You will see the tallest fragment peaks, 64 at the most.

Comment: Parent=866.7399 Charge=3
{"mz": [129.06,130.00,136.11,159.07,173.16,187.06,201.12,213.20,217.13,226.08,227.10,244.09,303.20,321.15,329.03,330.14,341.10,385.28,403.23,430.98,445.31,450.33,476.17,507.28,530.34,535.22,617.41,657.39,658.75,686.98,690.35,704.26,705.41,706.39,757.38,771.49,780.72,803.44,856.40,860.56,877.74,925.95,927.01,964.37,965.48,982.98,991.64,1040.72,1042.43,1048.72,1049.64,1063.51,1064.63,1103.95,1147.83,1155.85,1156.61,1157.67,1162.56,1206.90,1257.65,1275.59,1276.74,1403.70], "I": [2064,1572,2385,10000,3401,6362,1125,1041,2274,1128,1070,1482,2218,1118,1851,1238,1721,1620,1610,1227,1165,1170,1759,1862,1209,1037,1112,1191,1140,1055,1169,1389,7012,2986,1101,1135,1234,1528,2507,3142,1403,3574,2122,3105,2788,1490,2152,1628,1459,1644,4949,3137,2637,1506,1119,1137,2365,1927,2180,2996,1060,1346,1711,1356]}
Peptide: SVTDVDMMNSGWLVVGKEDVDSSK
Probability: 99%
Close rivals: none
Elemental formula: C109H176N28O41S2; Monoisotopic mass: 2597.1989 Da; Mass error: -0.4 ppm; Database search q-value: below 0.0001; Measured neutral mass: 2597.198 Da; Residues whose order the peaks leave open: S1-V2, T3-D4, V5-D6, S10-W12, G16-D19, V20-D21, S22-K24
Peak labels:
y1-H2O	129.06
imm(W)	159.07
b2	187.06
y2-NH3	217.13
y3-H2O	303.20
y3	321.15
b4	403.23
y5	535.22
b6	617.41
y15++	803.44
y16++	860.56
y17++	925.95
y9	964.37
y18++	991.64
y10	1063.51
y10 isotope	1064.63
y11	1162.56
y22++	1206.90
y12	1275.59

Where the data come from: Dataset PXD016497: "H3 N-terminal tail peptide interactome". The biological source of the sample is Xenopus laevis. Conditions of this sample: material: egg extract; extract: biotinylated H3.3 N-terminal tail peptide pull-down, streptavidin beads. For digestion, trypsin was used. Fragmentation: HCD; instrument: Orbitrap Fusion. Fragment m/z values are accurate only to about 0.5.